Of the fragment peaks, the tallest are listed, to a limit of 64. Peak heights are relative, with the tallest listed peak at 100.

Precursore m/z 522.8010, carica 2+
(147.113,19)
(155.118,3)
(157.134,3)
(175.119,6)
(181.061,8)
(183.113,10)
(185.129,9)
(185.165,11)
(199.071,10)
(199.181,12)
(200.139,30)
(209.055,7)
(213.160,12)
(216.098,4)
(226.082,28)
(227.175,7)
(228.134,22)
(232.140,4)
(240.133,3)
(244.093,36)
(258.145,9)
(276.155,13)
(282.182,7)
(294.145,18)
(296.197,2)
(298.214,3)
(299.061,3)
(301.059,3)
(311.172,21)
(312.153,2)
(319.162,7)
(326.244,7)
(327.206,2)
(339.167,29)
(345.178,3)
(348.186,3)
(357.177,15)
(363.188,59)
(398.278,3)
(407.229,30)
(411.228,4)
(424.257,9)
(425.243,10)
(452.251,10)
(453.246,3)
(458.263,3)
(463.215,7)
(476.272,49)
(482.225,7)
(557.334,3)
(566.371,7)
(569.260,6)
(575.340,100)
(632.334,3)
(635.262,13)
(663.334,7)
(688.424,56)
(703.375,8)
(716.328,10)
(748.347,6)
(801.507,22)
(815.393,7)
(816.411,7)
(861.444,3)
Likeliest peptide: ENLIVLSEK (prob. 99%)
Molecular formula: C46H81N11O16
Monoisotopic mass: 1043.5863 Da
Precursor error: +1.1 ppm
Matched intensity: 66%
Backbone bonds with an ion: 7 of 8
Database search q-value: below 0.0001
Precursor neutral mass: 1043.587 Da
Residues whose order the peaks leave open: E1-N2
Peak identities:
y1: 147.113
y2: 276.155
y3: 363.188
y4: 476.272
y5: 575.340
y6: 688.424
y7: 801.507
b2: 244.093
b3: 357.177
y2-H2O: 258.145
y3-H2O: 345.178
y4-H2O: 458.263
y5-H2O: 557.334
b2-H2O: 226.082
b3-H2O: 339.167
b4-H2O: 452.251
a2: 216.098
int. IV-CO: 185.165
int. LI-CO: 199.181
int. NL-CO: 200.139
int. IV: 213.160
int. LI: 227.175
int. NL: 228.134
int. LIV: 326.244

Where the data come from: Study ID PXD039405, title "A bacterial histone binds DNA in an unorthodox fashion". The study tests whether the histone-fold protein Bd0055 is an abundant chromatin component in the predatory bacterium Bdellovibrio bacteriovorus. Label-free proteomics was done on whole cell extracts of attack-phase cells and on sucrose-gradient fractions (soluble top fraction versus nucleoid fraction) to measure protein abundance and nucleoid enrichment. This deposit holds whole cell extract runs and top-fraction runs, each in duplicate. Sample conditions: organism: Bdellovibrio bacteriovorus; material: cells; extract: whole cell extract; method: Q Exactive, HCD, 120 min gradient. The digesting enzyme was trypsin. How were the ions fragmented? By HCD.